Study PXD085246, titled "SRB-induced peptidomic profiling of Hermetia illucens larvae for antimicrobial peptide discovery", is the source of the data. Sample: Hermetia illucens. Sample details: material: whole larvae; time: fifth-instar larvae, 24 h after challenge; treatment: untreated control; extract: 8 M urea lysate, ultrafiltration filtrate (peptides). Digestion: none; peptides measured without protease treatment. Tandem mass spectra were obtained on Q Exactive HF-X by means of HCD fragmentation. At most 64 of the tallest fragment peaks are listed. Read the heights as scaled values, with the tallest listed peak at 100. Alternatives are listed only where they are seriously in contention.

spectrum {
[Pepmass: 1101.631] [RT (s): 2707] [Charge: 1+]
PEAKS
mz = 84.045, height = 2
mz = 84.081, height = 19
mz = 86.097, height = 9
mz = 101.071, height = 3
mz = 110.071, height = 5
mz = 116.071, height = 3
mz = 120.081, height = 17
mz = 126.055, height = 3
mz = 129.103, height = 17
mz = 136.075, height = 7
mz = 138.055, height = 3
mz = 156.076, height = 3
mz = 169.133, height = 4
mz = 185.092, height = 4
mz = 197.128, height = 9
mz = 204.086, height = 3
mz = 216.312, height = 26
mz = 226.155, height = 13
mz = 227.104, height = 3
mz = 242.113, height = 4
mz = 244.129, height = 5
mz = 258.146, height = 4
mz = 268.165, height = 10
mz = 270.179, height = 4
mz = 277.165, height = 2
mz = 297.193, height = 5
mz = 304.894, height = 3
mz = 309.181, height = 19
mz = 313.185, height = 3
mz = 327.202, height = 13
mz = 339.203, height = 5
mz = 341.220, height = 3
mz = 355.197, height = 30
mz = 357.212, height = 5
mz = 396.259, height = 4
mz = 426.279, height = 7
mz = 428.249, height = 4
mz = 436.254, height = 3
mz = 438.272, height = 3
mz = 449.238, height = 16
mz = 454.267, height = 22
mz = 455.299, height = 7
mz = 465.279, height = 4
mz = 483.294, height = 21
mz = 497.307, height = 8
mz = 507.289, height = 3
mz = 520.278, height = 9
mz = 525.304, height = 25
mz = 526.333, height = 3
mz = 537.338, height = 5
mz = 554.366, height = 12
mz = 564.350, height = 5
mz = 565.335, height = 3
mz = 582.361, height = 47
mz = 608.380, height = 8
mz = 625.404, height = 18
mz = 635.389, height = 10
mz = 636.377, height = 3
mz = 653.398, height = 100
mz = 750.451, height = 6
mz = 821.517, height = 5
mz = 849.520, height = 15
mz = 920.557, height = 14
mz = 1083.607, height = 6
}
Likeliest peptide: KPSGLVAPVAY
Reliability: 99%
Modifications: none
Theoretical neutral mass: 1100.6230 Da
Intensity explained: 71%
Bonds covered: 8 of 10
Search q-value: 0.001
Measured neutral mass: 1100.624 Da
Residues whose order the peaks leave open: K1-P2, G4-L5
Annotated peaks: 84.08 immonium K-NH3; 86.10 immonium L/I; 136.08 immonium Y; 169.13 internal-PV-CO; 185.09 internal-PS; 197.13 internal-PV; 226.16 b2; 242.11 internal-PSG; 258.15 internal-SGL; 268.17 internal-VAP; 270.18 internal-GLV; 313.19 b3; 339.20 internal-APVA; 341.22 internal-GLVA; 355.20 internal-PSGL; 357.21 internal-SGLV; 449.24 y4; 454.27 internal-PSGLV; 455.30 a5; 465.28 b5-H2O; 483.29 b5; 520.28 y5; 525.30 internal-PSGLVA; 554.37 a6; 564.35 b6-H2O; 565.34 b6-NH3; 582.36 b6; 625.40 a7; 635.39 b7-H2O; 636.38 b7-NH3; 653.40 b7; 750.45 b8; 849.52 b9; 920.56 b10